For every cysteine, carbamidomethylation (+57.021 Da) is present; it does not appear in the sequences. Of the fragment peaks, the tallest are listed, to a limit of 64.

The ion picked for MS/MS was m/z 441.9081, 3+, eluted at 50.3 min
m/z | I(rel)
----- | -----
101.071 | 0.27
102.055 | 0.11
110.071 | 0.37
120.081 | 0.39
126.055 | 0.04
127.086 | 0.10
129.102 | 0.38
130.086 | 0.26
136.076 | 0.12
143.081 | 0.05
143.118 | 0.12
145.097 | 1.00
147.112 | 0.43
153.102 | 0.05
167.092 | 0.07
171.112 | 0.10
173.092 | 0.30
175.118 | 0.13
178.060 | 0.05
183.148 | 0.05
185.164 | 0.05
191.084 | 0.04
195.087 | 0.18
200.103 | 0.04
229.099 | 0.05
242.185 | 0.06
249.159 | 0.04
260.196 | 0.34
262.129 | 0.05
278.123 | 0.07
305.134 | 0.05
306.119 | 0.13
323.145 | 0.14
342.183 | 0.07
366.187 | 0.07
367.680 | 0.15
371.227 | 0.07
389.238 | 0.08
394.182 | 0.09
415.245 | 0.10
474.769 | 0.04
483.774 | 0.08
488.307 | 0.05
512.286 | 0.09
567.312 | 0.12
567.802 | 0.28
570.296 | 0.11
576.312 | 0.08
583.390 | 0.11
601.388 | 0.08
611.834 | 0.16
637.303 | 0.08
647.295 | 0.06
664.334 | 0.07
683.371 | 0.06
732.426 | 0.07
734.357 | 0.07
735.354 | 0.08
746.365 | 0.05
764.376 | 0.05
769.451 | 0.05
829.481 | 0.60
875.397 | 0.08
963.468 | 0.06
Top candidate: TAQGHPMLVELK - confident
Elemental formula: C58H98N16O17S; Calculated monoisotopic mass: 1322.7017 Da; Error: +0.6 ppm; Share of listed intensity explained: 70%; Cleavages seen: 11 of 11; Measured neutral mass: 1322.702 Da
Marked peaks:
imm Q 101.071
imm E 102.055
imm H 110.071
y1-H2O 129.102
y1-NH3 130.086
a2 145.097
y1 147.112
int GH-CO 167.092
b2 173.092
int GH 195.087
int AQ 200.103
int PM 229.099
y2-H2O 242.185
y2 260.196
int QGH 323.145
int PML 342.183
y3-H2O 371.227
y3 389.238
int AQGH 394.182
y7²⁺ 415.245
y8-H2O²⁺ 474.769
y8²⁺ 483.774
y4 488.307
y9²⁺ 512.286
y10-H2O²⁺ 567.312
y10-NH3²⁺ 567.802
int PMLVE 570.296
y10²⁺ 576.312
y5 601.388
y11²⁺ 611.834
y6 732.426
y7 829.481

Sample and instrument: Taxon: Marchantia polymorpha. The protease here was trypsin. Recorded with HCD fragmentation (instrument: Q Exactive Plus).